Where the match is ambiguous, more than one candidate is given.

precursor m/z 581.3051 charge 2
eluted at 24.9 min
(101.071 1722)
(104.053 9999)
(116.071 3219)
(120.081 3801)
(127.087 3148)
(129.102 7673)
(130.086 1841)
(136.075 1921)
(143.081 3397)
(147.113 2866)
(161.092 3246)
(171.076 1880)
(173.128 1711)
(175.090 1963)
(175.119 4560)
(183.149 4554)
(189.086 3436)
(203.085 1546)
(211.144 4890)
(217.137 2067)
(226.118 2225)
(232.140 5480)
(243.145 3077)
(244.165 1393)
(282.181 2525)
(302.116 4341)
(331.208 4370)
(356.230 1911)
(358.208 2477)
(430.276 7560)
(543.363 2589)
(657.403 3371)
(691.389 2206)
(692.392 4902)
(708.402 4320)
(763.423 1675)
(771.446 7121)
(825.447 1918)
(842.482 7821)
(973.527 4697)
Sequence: STMANNIVVGR
Match confidence: 99%
Elemental formula: C47H84N16O16S; Theoretical neutral mass: 1160.5972 Da; Precursor neutral mass: 1160.596 Da
Peak identities:
  104.05 immonium M
  842.48 y8+
  430.28 y4+
  771.45 y7+
  232.14 y2+
  973.53 y9+
  175.12 y1+
  331.21 y3+
  302.12 b3-H2O+
  189.09 b2+
  657.40 y6+
  161.09 a2+
  543.36 y5+
  175.09 internal-MA-CO
  171.08 b2-H2O+
  203.09 internal-MA

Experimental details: Sample organism: Prorocentrum donghaiense. Recorded for this sample: material: cells (field phytoplankton); setting: coastal sea, dinoflagellate bloom area; extract: tryptic peptides, high-pH reversed-phase fraction. The proteins had been digested by trypsin. MS2 spectra: HCD, acquired on Q Exactive HF.